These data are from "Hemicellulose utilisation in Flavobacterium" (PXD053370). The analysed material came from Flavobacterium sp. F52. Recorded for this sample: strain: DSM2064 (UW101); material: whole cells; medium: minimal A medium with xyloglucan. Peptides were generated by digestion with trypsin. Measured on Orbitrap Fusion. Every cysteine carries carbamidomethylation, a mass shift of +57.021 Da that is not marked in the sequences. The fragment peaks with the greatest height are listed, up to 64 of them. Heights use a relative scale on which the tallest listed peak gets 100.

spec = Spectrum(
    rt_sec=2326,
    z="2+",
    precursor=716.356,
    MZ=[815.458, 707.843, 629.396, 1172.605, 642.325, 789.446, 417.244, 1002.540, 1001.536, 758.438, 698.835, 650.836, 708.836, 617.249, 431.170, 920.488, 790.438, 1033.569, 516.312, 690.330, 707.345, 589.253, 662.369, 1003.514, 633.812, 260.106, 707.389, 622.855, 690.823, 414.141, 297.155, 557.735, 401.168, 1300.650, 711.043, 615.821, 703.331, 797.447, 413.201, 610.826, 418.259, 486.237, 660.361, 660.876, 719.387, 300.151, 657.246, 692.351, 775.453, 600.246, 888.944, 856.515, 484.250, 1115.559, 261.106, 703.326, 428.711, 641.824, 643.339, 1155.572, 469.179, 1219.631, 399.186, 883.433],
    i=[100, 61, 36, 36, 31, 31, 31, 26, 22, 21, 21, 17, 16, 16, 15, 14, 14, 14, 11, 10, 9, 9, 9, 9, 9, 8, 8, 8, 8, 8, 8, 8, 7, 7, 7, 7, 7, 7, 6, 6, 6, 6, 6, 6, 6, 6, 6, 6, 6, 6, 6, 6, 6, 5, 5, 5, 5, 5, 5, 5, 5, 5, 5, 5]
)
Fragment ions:
- 815.458: y(7)
- 707.843: precursor-17(2+)
- 629.396: y(5)
- 1172.605: y(10)
- 642.325: y(11)-17(2+)
- 417.244: y(3)
- 1002.540: y(8) M+1
- 1001.536: y(8)
- 758.438: y(6)
- 650.836: y(11)(2+)
- 617.249: b(5)
- 431.170: b(4)
- 516.312: y(4)
- 707.345: precursor-18(2+)
- 589.253: a(5)
- 260.106: b(2)
- 414.141: b(4)-17
- 1300.650: y(11)
- 797.447: y(7)-18
- 657.246: b(6)-17
- 641.824: y(11)-18(2+)
- 1155.572: y(10)-17
ID: MQGNWGELVLER (99%)
Calculated monoisotopic mass: 1430.6976 Da | Intensity explained: 59% | Cleavages seen: 8 of 11 | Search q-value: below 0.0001 | Precursor neutral mass: 1430.697 Da | Residues whose order the peaks leave open: G3-N4, L10-R12